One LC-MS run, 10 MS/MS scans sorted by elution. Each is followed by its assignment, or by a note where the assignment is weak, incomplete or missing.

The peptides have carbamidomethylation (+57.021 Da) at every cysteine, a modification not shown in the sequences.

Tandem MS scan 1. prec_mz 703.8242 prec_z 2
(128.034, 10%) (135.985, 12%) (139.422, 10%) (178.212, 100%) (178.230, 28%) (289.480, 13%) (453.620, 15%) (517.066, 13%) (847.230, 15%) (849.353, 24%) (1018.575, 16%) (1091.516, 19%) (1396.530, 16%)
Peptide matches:
* DSIK[GG]LDDDSER (0.60)
* anything else (0.40)
Peak labels:
| m/z | ion |
|---|---|
| 849.35 | y7 |
| 1091.52 | y8 |

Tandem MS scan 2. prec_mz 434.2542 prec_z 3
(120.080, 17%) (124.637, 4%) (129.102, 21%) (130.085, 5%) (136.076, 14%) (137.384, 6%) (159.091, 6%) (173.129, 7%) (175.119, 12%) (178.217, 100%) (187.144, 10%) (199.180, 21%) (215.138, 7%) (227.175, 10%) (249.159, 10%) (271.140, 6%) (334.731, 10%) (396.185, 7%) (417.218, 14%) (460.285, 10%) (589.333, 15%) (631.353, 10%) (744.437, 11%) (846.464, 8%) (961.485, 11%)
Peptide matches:
* ILLDSGLEK[GG]AK (0.98)
Modifications: a diglycine remnant of ubiquitin on K9
Error: +0.7 ppm
Peak labels:
| m/z | ion |
|---|---|
| 129.10 | y1-H2O |
| 130.09 | y1-NH3 |
| 199.18 | a2 |
| 227.18 | b2 |
| 460.29 | y3 |
| 589.33 | y4 |
| 846.46 | y7 |
| 961.49 | y8 |

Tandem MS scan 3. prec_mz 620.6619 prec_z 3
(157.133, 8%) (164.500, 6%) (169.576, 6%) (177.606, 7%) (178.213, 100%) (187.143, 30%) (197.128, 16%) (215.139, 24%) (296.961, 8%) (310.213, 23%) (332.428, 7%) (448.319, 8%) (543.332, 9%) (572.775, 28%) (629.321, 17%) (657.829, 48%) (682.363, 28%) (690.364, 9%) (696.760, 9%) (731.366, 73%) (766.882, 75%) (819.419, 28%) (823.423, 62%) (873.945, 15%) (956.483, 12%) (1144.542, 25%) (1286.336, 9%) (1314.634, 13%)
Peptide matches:
* LTLAFGIGMHHAGLHER (0.99)
Modifications: none
Error: +0.8 ppm
Peak labels:
| m/z | ion |
|---|---|
| 187.14 | a2 |
| 197.13 | b2-H2O |
| 215.14 | b2 |
| 310.21 | b3-H2O |
| 572.78 | y10^2 |
| 629.32 | y11^2 |
| 657.83 | y12^2 |
| 682.36 | y6 |
| 731.37 | y13^2 |
| 766.88 | y14^2 |
| 819.42 | y7 |
| 823.42 | y15^2 |
| 873.95 | y16^2 |
| 956.48 | y8 |
| 1144.54 | y10 |
| 1314.63 | y12 |

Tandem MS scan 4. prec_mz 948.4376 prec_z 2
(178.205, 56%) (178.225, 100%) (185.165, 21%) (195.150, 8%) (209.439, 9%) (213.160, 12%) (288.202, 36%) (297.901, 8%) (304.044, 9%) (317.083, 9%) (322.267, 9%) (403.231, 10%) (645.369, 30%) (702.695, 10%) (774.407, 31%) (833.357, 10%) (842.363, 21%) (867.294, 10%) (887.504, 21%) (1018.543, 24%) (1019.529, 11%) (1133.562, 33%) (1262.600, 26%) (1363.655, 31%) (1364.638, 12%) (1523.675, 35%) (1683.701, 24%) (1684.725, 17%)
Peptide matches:
* VICCTEDMLEK[GG]DLR (0.99)
Modifications: a diglycine remnant of ubiquitin on K11
Error: +1.0 ppm
Peak labels:
| m/z | ion |
|---|---|
| 185.17 | a2 |
| 195.15 | b2-H2O |
| 213.16 | b2 |
| 288.20 | y2 |
| 403.23 | y3 |
| 645.37 | y4 |
| 774.41 | y5 |
| 833.36 | y12-H2O^2 |
| 842.36 | y12^2 |
| 887.50 | y6 |
| 1018.54 | y7 |
| 1133.56 | y8 |
| 1262.60 | y9 |
| 1363.66 | y10 |
| 1523.68 | y11 |
| 1683.70 | y12 |

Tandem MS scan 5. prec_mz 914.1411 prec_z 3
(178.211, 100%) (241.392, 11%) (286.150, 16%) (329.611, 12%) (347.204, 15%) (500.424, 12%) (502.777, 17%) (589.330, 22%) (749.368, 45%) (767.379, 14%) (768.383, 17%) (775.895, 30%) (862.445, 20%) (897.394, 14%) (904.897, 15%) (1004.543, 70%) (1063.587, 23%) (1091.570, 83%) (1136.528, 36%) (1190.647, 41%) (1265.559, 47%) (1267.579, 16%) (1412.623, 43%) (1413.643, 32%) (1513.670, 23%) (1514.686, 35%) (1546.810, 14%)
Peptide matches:
* IDSK[GG]LGHVVMGNNAVSPYQQVIEK (0.60)
* anything else (0.40)
Peak labels:
| m/z | ion |
|---|---|
| 502.78 | y8^2 |
| 767.38 | b14-NH3^2 |
| 775.90 | b14^2 |
| 1004.54 | y8 |
| 1063.59 | b9 |
| 1091.57 | y9 |
| 1190.65 | y10 |
| 1546.81 | y14 |
Probable second peptide in the scan: GGAGATFECNICLETAR [z=2] - y3 347.20, y5 589.33, y6 749.37, y7 862.45, y9 1136.53

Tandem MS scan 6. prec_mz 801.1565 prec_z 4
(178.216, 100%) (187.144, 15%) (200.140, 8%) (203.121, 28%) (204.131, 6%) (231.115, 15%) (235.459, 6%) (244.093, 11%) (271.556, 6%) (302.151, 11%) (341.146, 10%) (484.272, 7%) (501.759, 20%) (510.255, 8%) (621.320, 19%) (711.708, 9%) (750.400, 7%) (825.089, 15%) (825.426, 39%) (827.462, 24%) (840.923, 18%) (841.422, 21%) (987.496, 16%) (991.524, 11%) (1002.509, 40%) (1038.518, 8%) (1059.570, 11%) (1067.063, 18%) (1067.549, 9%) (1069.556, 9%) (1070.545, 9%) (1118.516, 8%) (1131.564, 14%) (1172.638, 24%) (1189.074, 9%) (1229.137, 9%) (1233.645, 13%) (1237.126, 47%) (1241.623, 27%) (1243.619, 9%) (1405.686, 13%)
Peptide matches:
* VMAAENIPENPLK[GG]YLYPNIDKDHAFGK (0.90)
Modifications: a diglycine remnant of ubiquitin on K13
Error: +0.1 ppm
Peak labels:
| m/z | ion |
|---|---|
| 203.12 | a2 |
| 204.13 | y2 |
| 231.12 | b2 |
| 302.15 | b3 |
| 341.15 | internal-PEN |
| 621.32 | y11^2 |
| 711.71 | y17^3 |
| 825.09 | y20^3 |
| 825.43 | y20^3 13C |
| 840.92 | y14^2 |
| 841.42 | y14^2 13C |
| 1067.06 | y17^2 |
| 1237.13 | y20^2 |
| 1241.62 | y11 |

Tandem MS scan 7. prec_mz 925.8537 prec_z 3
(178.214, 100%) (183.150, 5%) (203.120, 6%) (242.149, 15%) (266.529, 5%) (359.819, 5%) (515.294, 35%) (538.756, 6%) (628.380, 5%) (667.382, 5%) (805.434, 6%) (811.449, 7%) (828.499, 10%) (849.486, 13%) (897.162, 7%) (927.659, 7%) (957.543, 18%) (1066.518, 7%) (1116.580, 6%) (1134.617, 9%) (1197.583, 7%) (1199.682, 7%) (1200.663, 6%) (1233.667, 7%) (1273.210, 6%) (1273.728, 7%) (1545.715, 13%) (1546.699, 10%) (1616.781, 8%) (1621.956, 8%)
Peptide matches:
* MVPGINDSNILPLVLK[GG]ESLIPSVGR (0.90)
Modifications: a diglycine remnant of ubiquitin on K16
Error: +1.0 ppm
Peak labels:
| m/z | ion |
|---|---|
| 203.12 | a2 |
| 515.29 | y5 |
| 628.38 | y6 |
| 828.50 | y8 |
| 957.54 | y9 |
| 1199.68 | y10 |
| 1273.21 | y23^2 |
| 1621.96 | y14 |

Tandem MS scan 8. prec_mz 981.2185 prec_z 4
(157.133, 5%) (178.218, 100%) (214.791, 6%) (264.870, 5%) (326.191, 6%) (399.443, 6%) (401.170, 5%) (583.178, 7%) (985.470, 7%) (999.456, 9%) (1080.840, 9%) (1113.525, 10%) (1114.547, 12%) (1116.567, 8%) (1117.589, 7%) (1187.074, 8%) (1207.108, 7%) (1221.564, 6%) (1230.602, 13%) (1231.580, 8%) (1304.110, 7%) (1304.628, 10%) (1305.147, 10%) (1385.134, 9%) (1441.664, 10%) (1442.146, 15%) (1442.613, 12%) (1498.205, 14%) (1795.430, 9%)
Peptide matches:
* ALADDVVGSVLDCFSFQETDK[GG]AWHGGCLALAELGR (0.60)
* anything else (0.40)
Peak labels:
| m/z | ion |
|---|---|
| 157.13 | a2 |
| 401.17 | internal-ADDV |
| 1113.53 | y19^2 |
| 1116.57 | y11 |
| 1187.07 | y20^2 |
| 1221.56 | y21-H2O^2 |
| 1230.60 | y21^2 |
| 1304.11 | y22^2 |
| 1441.66 | y24^2 |
| 1498.21 | y25^2 |

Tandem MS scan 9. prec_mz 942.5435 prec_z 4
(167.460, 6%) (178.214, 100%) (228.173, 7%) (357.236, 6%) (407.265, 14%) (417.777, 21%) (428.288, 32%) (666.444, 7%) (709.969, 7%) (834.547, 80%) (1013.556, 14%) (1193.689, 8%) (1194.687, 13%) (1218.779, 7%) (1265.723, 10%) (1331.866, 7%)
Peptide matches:
* VKPIVAK[GG]LIAALSTPSQQVQESVASCLPPLVPAIK (0.50)
* VK[GG]PIVAKLIAALSTPSQQVQESVASCLPPLVPAIK (0.10)
* anything else (0.40)
Peak labels for the first candidate:
| m/z | ion |
|---|---|
| 228.17 | b2 |
| 407.27 | internal-PPLV |
| 417.78 | y8^2 |
| 428.29 | y4 |
| 666.44 | b12^2 |
| 709.97 | b13^2 |
| 834.55 | y8 |
| 1193.69 | b22-NH3^2 |
| 1194.69 | y11 |
| 1218.78 | b11 |
| 1265.72 | y12 |
| 1331.87 | b12 |

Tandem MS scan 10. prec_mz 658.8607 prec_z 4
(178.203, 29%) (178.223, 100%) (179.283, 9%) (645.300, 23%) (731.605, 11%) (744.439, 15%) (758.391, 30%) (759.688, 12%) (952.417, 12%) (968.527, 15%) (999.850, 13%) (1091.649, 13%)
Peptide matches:
* RVMEELPLMLLSEFSLVDK[GG]LR (0.60)
* anything else (0.40)
Peak labels:
| m/z | ion |
|---|---|
| 645.30 | b5 |
| 744.44 | y5 |
| 758.39 | b6 |
| 968.53 | b8 |

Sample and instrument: Organism: Homo sapiens. Conditions of this sample: strain: HEK293T; material: cells; genotype: mysterin RING finger mutant (H4014N) overexpression; extract: K-ε-GG ubiquitin remnant peptide enrichment. Digested with trypsin. How were the spectra acquired? On Orbitrap Fusion Lumos, using HCD.